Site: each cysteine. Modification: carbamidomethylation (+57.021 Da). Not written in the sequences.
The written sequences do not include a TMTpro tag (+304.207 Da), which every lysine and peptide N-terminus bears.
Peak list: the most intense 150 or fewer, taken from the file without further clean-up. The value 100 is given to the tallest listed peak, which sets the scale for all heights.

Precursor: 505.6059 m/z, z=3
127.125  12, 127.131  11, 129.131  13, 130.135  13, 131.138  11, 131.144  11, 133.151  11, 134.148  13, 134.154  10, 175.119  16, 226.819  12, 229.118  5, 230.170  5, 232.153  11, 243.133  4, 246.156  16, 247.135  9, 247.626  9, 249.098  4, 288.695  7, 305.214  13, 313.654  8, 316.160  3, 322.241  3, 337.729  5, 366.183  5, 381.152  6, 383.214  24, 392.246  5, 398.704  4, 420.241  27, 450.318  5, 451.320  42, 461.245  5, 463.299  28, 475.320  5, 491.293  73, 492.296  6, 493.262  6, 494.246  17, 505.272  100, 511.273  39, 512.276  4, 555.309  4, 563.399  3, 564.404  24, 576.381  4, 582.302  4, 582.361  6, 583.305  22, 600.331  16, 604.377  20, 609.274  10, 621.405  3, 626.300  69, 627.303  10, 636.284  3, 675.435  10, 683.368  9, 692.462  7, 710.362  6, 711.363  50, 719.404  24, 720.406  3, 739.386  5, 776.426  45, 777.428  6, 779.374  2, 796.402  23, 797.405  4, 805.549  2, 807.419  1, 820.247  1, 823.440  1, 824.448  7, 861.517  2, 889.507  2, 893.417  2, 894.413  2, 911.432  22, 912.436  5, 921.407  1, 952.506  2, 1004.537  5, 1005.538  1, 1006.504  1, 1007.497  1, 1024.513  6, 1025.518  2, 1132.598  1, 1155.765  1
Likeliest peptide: WLN(deam)GIDQHAR (99%)
Molecular formula: C61[13C]7H104N18[15N]2O19 | Matched intensity: 60% | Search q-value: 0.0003 | Protein's organism: Bdellovibrio bacteriovorus | Stretches of unproven order: none
Ions assigned: 491.293 b_1 | 626.300 y_5 | 776.426 b_4 | 511.273 y_4 | 463.299 a_1 | 719.404 b_3 | 383.214 y_3 | 796.402 y_7 | 911.432 y_8 | 604.377 b_2 | 494.246 y_4-NH3 | 175.119 y_1 | 246.156 y_2 | 130.135 reporter ion | 134.148 reporter ion | 129.131 reporter ion | 305.214 tag ion | 127.125 reporter ion | 131.138 reporter ion | 131.144 reporter ion | 127.131 reporter ion | 133.151 reporter ion | 134.154 reporter ion | 609.274 y_5-NH3 | 627.303 y_5 M+1 | 247.626 y_4-NH3²⁺ | 313.654 y_5²⁺ | 492.296 b_1 M+1 | 381.152 internal DQH | 1024.513 y_9 | 777.428 b_4 M+1 | 493.262 y_4-H2O | 912.436 y_8 M+1 | 229.118 internal LN(deam) | 739.386 y_6 | 1004.537 b_6 | 576.381 a_2 | 512.276 y_4 M+1 | 797.405 y_7 M+1 | 398.704 y_7²⁺ | 720.406 b_3 M+1 | 894.413 y_8-NH3 | 861.517 a_5 | 779.374 y_7-NH3 | 1025.518 y_9 M+1 | 889.507 b_5 | 893.417 y_8-H2O | 1005.538 b_6 M+1 | 1006.504 y_9-H2O | 1132.598 b_7

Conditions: Cleavage enzyme: trypsin. Spectra from Orbitrap Fusion Lumos.